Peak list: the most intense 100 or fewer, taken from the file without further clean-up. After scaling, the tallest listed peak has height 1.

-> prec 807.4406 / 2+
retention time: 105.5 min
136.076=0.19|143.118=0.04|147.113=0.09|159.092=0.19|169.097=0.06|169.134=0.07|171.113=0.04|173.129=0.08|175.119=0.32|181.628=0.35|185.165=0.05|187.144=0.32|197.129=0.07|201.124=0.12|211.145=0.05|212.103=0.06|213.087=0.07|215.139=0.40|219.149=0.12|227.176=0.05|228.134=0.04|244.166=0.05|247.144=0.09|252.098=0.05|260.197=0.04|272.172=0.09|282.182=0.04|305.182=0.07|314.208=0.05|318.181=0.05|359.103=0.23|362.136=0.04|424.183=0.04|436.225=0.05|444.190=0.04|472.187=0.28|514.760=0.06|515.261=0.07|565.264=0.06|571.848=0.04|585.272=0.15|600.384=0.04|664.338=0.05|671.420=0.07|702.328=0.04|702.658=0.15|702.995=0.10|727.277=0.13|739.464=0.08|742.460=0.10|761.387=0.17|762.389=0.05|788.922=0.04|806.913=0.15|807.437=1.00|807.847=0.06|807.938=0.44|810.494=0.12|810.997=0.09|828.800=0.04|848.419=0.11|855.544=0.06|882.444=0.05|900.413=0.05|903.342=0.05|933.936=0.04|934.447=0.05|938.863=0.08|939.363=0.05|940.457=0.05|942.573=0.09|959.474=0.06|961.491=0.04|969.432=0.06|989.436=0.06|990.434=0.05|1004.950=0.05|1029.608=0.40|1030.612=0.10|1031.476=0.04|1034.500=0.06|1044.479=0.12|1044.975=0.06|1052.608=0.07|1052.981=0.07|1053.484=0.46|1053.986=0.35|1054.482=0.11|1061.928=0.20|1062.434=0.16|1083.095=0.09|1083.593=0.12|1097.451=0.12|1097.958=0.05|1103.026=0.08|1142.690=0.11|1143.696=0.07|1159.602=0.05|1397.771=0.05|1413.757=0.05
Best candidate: C(+39.99)GSALISSLAASLKPR
Match confidence: likely, 70%
Alternatives: anything else (long shot, 30%)
Observed mass: 1612.867 Da
Matched peaks: [(175.119, "y1"), (272.172, "y2"), (314.208, "int LIS"), (359.103, "b4"), (444.190, "a5"), (472.187, "b5"), (571.848, "y11++"), (585.272, "b6"), (600.384, "y5"), (671.420, "y6"), (742.460, "y7"), (807.437, "p++"), (807.938, "p++ isotope"), (855.544, "y8"), (942.573, "y9"), (1029.608, "y10"), (1030.612, "y10 isotope"), (1142.690, "y11"), (1143.696, "y11 isotope")]

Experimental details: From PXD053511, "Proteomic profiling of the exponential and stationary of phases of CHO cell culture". The sample is from Cricetulus griseus. Sample details: strain: CHO-K1GS (non-antibody producing); material: cell pellet; medium: CD FortiCHO with 4 mM L-glutamine; treatment: cycloheximide before harvest; dose: 100 µg/ml for 5 min; time: 96 h (exponential phase). Digestion was done with trypsin. How were the spectra acquired? On Orbitrap Eclipse, using HCD.